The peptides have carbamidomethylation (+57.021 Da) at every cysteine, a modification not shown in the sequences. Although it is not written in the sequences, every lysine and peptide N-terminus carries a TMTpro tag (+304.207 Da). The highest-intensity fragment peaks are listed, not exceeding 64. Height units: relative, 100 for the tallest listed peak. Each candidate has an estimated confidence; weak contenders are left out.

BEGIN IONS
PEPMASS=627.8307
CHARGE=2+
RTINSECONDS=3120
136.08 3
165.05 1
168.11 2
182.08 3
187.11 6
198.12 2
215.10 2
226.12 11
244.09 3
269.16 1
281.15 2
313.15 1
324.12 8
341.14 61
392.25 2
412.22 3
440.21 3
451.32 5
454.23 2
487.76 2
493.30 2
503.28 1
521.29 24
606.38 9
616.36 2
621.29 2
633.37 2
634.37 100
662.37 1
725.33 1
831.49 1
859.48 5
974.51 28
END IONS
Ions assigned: 182.08 y1 +Y | 281.15 y2 +V | 621.29 y5 +PQD | 392.25 b1 +S | 521.29 b2 +E | 634.37 b3 +L | 859.48 b5 +PQ | 974.51 b6 +D | 503.28 b2-H2O | 616.36 b3-H2O | 493.30 a2 | 606.38 a3 | 831.49 a5 | 187.11 internal-DV-CO | 198.12 internal-PQ-CO | 215.10 internal-DV | 226.12 internal-PQ | 244.09 internal-QD | 341.14 internal-PQD | 440.21 internal-PQDV | 454.23 internal-LPQD | 136.08 Y immonium
Putative peptide: SELPQDVY (confidence 99%)
Modifications: only the fixed ones; Monoisotopic mass: 1253.6464 Da; Error: +0.3 ppm; Intensity explained: 91%; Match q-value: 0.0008; Protein match: Serine/threonine-protein phosphatase 2A 56 kDa regulatory subunit (Ppp2r5d, Q7TNL5); Species: Mus musculus; Measured neutral mass: 1253.647 Da; Termini: one end was not made by the enzyme; Order not fixed by the main ion series: P4-Q5

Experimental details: This one is from Mus musculus. Protease used: trypsin. These are HCD spectra.